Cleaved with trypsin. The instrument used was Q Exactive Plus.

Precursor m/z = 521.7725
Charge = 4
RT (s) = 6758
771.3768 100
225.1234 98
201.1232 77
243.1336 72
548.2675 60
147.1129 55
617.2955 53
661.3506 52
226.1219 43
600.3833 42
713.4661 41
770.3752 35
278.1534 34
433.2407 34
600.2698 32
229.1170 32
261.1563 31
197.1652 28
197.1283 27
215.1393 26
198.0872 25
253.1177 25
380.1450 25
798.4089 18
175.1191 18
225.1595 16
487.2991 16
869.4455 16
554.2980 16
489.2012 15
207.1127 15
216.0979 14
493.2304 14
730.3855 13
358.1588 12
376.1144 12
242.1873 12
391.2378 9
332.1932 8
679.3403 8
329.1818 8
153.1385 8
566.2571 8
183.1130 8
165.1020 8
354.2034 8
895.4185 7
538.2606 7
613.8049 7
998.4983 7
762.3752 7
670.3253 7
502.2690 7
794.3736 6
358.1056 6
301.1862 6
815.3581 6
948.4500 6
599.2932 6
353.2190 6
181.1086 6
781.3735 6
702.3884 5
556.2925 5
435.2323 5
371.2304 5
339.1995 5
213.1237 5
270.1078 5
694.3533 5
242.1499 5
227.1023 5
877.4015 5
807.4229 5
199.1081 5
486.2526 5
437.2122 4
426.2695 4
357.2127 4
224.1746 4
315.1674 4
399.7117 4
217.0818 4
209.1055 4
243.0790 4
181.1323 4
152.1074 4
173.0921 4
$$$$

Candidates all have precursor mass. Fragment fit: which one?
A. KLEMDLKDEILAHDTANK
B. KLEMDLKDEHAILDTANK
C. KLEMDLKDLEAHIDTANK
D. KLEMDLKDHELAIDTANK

C; KLEMDLKDLEAHIDTANK. The counts of b and y ions that match are 15 for A, 13 for B, 18 for C and 13 for D.

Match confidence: almost certain
Fragment annotation: 548.2675 -> y5 | 147.1129 -> y1 | 617.2955 -> b5 | 661.3506 -> y6 | 433.2407 -> y4 | 600.2698 -> b5-17 | 261.1563 -> y2 | 798.4089 -> y7 | 225.1595 -> b2-17 | 869.4455 -> y8 | 489.2012 -> int. LEMD | 730.3855 -> b6 | 358.1588 -> int. DLE | 242.1873 -> b2 | 332.1932 -> y3 | 354.2034 -> b3-17 | 613.8049 -> y11^2 | 998.4983 -> y9 | 502.2690 -> b4 | 599.2932 -> b5-18 | 353.2190 -> b3-18 | 781.3735 -> y7-17 | 702.3884 -> a6 | 556.2925 -> y10^2 | 435.2323 -> y8^2 | 371.2304 -> b3 | 486.2526 -> int. KDLE | 437.2122 -> int. AHID | 357.2127 -> int. DLK | 224.1746 -> b2-18 | 315.1674 -> y3-17 | 399.7117 -> y7^2